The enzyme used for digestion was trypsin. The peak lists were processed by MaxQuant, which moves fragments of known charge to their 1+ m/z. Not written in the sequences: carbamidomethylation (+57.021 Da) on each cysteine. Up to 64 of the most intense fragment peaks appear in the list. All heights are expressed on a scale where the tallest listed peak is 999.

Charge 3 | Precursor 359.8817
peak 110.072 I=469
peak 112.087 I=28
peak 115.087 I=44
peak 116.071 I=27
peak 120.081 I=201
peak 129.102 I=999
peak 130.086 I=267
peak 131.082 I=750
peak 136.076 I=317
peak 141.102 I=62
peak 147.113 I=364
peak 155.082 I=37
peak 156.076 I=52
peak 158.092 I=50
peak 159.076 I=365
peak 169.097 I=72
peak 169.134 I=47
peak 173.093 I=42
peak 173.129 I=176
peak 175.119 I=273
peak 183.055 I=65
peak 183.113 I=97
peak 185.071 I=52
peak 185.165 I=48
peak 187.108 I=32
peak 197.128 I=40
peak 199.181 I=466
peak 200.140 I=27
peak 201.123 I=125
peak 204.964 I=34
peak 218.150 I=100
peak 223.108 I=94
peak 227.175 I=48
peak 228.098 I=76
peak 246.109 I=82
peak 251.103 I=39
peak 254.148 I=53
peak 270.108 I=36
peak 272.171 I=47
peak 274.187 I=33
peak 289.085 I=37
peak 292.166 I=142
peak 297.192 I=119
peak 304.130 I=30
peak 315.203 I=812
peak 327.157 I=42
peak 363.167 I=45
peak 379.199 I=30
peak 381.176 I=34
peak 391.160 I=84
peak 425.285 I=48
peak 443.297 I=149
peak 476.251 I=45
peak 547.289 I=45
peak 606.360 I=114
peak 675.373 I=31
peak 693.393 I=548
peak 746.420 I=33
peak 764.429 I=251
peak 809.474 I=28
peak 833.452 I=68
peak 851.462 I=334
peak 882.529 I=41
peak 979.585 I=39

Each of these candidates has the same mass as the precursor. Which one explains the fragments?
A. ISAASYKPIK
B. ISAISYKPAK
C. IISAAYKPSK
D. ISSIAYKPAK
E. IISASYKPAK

Result: E, IISASYKPAK. How many b and y ions does each candidate match? 2 for A, 7 for B, 5 for C, 6 for D and 9 for E.

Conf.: very high, 99%
What each peak is: y1-H2O (129.102), y1-NH3 (130.086), int(SA-CO) (131.082), Y immonium (136.076), int(PA-CO) (141.102), y1 (147.113), int(SA) (159.076), int(PA) (169.097), a2 (199.181), y2-H2O (200.140), y2-NH3 (201.123), y2 (218.150), int(SY-CO) (223.108), b2 (227.175), int(SAS-H2O) (228.098), int(SAS) (246.109), int(SY) (251.103), int(YK) (292.166), y3-H2O (297.192), y3 (315.203), int(SYK) (379.199), y4-H2O (425.285), y4 (443.297), int(SYKP) (476.251), y5 (606.360), y6 (693.393), y7 (764.429), y8-H2O (833.452), y8 (851.462)